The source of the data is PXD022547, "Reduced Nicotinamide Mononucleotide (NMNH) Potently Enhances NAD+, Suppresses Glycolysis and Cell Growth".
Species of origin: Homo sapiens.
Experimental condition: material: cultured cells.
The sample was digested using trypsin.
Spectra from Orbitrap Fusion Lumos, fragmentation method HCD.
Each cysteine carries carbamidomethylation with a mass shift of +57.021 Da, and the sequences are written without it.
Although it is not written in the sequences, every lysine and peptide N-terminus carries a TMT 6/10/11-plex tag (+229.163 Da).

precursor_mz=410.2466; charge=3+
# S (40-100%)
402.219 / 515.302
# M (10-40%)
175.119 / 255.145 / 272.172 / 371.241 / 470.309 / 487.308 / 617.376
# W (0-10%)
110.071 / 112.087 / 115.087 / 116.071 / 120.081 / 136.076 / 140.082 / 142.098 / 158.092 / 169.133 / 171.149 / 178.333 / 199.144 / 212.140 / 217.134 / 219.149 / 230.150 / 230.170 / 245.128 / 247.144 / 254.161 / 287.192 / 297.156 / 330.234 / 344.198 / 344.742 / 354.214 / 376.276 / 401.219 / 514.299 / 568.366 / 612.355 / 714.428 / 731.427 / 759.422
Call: GDLPFVVPR, probability 0.99
Modified residues: only the fixed ones | Mass error: +0.1 ppm | Share of listed intensity explained: 91% | Cleavages seen: 8 of 8 | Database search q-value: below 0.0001 | Residues the ladder does not order: none
Fragment assignments: 112.09 (imm. R-NH3), 120.08 (imm. F), 158.09 (y1-NH3), 171.15 (VV-CO internal), 175.12 (y1), 199.14 (VV internal), 217.13 (PF-CO internal), 219.15 (FV-CO internal), 230.17 (intact tag), 245.13 (PF internal), 247.14 (FV internal), 254.16 (y2-H2O), 255.15 (y2-NH3), 272.17 (y2), 287.19 (b1), 344.20 (PFV internal), 354.21 (y3-NH3), 371.24 (y3), 402.22 (b2), 470.31 (y4), 487.31 (a3), 515.30 (b3), 612.36 (b4), 617.38 (y5), 714.43 (y6), 731.43 (a5), 759.42 (b5)